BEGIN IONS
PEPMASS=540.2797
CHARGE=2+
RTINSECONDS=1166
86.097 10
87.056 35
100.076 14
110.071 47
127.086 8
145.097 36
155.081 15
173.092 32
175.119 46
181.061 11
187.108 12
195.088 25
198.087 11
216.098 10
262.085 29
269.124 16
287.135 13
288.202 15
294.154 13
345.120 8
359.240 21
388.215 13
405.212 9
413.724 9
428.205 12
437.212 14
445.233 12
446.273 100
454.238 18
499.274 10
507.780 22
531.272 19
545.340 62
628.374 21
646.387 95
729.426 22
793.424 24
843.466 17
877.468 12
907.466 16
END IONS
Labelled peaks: y1 (175.119), y2 (288.202), y3 (359.240), y4 (446.273), y5 (545.340), y6 (646.387), y7 (793.424), y8 (907.466), y8 2+ (454.238), b2 (173.092), b3 (287.135), y6-H2O (628.374), y7-CH4SO (729.426), y8-CH4SO (843.466), y8-H2O 2+ (445.233), b2-H2O (155.081), b3-H2O (269.124), a2 (145.097), prec-H2O 2+ (531.272), internal VS (187.108), internal TN-H2O (198.087), internal TN (216.098), internal NM(+15.99) (262.085), immonium L/I (86.097), immonium N (87.056)
Candidates, best first:
1. ATNM(+15.99)TVSAIR (0.99)
PTMs: oxidation on M4
Molecular formula: C43H78N14O16S
Error: +0.7 ppm
Cleavages seen: 8 of 9
Protein match: Carnitine O-palmitoyltransferase 2, mitochondrial (CPT2, Q2KJB7)
Position in protein: 152-161
Measured neutral mass: 1078.545 Da
Residues whose order the peaks leave open: A1-T2

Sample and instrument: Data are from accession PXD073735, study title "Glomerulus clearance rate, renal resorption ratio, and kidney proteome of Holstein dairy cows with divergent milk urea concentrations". The sample was taken from Bos taurus. Recorded for this sample: strain: German Holstein; material: kidney cortex and medulla; medium: total mixed ration, 15% crude protein. The proteins underwent trypsin digestion. For these measurements the instrument was Q Exactive HF.